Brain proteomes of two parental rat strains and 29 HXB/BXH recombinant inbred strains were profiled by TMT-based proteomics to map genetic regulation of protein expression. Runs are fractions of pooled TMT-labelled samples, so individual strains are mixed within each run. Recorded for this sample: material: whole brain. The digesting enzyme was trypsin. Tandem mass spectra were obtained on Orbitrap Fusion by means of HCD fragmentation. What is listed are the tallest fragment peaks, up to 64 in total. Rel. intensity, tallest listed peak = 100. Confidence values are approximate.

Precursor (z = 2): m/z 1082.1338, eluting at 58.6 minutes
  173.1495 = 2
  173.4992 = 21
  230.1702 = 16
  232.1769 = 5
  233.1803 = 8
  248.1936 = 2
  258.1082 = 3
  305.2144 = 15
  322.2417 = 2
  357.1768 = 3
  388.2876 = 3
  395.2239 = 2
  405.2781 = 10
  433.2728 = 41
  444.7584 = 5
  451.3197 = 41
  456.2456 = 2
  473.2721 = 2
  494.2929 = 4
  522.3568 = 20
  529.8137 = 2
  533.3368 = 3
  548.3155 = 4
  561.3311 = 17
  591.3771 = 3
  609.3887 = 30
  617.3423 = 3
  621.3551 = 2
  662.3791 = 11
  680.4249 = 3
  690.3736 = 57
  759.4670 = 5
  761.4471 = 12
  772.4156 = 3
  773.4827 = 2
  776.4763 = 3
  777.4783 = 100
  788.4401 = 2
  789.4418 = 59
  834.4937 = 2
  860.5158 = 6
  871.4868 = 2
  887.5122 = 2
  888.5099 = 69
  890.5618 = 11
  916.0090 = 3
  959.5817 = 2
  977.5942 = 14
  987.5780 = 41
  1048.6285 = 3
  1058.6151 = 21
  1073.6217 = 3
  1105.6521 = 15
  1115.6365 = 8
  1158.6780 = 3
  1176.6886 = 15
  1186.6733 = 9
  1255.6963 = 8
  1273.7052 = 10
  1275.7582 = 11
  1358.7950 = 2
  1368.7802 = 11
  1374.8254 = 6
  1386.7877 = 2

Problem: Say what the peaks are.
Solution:
451.3197,y1
522.3568,y2
609.3887,y3
680.4249,y4
777.4783,y5
890.5618,y6
977.5942,y7
1048.6285,y8
1105.6521,y9
1176.6886,y10
1275.7582,y11
1374.8254,y12
433.2728,b1
561.3311,b2
690.3736,b3
789.4418,b4
888.5099,b5
987.5780,b6
1058.6151,b7
1115.6365,b8
1186.6733,b9
1273.7052,b10
1386.7877,b11
591.3771,y3-H2O
759.4670,y5-H2O
959.5817,y7-H2O
1158.6780,y10-H2O
772.4156,b4-NH3
871.4868,b5-NH3
1255.6963,b10-H2O
1368.7802,b11-H2O
405.2781,a1
533.3368,a2
662.3791,a3
761.4471,a4
860.5158,a5
1358.7950,a11
1073.6217,parent-NH3 2+
258.1082,QE internal
357.1768,QEV internal
456.2456,QEVV internal
305.2144,cleaved tag

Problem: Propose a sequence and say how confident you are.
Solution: {"(+304.21)-QQEVVVAGASLPASAK(+304.21)": "99%"}

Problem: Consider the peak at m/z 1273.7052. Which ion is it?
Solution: m/z 1273.7052: b10, the first 10 residues (QQEVVVAGAS), charge 1+.

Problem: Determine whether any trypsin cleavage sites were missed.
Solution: Count: 0.

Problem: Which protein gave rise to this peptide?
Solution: Golgi resident protein GCP60 (Acbd3, A6JGH4), residues 304 to 319.

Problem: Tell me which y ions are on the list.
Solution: y1, y2, y3, y4, y5, y6, y7, y8, y9, y10, y11 and y12.